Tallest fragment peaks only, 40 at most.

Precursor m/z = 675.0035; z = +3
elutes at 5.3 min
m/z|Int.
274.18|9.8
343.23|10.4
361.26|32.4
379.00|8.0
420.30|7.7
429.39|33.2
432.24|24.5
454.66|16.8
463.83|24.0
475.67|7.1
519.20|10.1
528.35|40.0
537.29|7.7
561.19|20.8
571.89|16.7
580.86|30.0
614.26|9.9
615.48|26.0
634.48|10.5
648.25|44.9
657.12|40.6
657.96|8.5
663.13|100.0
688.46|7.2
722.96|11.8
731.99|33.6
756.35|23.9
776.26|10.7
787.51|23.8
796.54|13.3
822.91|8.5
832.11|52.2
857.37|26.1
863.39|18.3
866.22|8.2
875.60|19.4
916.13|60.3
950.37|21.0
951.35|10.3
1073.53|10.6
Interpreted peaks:
274.18 → y2
343.23 → y3-H2O or b4^2+
361.26 → y3
429.39 → b6^2+
432.24 → y4 or y8^2+
475.67 → y9^2+
528.35 → b8-H2O^2+
537.29 → b8^2+
561.19 → y5
571.89 → b9-H2O^2+
580.86 → b9^2+
614.26 → b3
615.48 → b10-H2O^2+
634.48 → y12^2+
648.25 → y6
688.46 → b11^2+
722.96 → b12-H2O^2+
731.99 → b12^2+
756.35 → b5
776.26 → y7
787.51 → b13-H2O^2+
796.54 → b13^2+
822.91 → b14-H2O^2+
832.11 → b14^2+
857.37 → b6
863.39 → y8
875.60 → b15^2+
916.13 → b16-H2O^2+
950.37 → y9
951.35 → y9 isotope
1073.53 → b8
Hits:
* (tmt)-QQQAATSESSQSEASVR: confident
Chemical formula: C77[13C]4H136N25[15N]O34
Protein's organism: Homo sapiens
Measured neutral mass: 2021.989 Da

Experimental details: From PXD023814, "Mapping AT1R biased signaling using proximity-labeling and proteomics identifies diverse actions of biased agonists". Derived from Homo sapiens. Doxycycline-induced AT1R-APEX cells, biotin-phenol/H2O2 labeling, TCA precipitation, streptavidin enrichment, LysC/trypsin on-bead digestion, SL-TMT labeling and pooling, Sep-Pak C18; Orbitrap Fusion / Fusion Lumos LC-MS/MS. Sample details: material: cells (streptavidin-enriched proximity-labeled proteins); genotype: doxycycline-inducible AT1R-APEX overexpression; extract: biotin-streptavidin enrichment; method: TMT multiplexed labeling, Orbitrap. Protease: trypsin. Frag. method: CID. Fragment m/z values are accurate only to about 0.5.